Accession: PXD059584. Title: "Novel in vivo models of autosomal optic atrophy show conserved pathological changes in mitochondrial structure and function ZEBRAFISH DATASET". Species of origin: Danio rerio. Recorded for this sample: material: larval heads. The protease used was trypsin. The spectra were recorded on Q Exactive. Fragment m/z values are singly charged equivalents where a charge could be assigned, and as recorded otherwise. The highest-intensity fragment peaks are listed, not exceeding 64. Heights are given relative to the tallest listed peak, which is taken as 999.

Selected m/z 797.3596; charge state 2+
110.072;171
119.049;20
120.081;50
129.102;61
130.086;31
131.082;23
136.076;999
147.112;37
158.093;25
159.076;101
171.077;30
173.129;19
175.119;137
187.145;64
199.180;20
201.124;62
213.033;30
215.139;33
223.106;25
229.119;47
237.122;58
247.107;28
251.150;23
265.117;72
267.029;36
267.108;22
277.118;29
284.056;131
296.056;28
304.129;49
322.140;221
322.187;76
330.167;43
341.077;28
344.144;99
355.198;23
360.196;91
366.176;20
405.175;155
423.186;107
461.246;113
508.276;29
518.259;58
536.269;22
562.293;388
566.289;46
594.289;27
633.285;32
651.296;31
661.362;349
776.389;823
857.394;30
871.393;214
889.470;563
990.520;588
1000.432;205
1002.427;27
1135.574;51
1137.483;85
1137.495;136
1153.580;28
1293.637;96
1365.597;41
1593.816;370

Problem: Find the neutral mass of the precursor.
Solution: The calculation (m/z − 1.00728) × 2 returns 1592.705 Da.

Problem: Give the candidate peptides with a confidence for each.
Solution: VEDLHEGAEYEFR (99%)

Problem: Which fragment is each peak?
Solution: imm(Y) (136.076), y7 (871.393), y8 (1000.432), imm(H) (110.072), y1 (175.119), y9 (1137.495), b3 (344.144), y2 (322.187), a2 (201.124), imm(F) (120.081), b2 (229.119), a5 (566.289), y11 (1365.597), b5 (594.289), y1-NH3 (158.093), internal DLH (366.176)

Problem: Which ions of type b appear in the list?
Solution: b2, b3 and b5.

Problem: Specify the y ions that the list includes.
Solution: y1, y2, y7, y8, y9 and y11.

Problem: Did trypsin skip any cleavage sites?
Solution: Missed cleavages: none.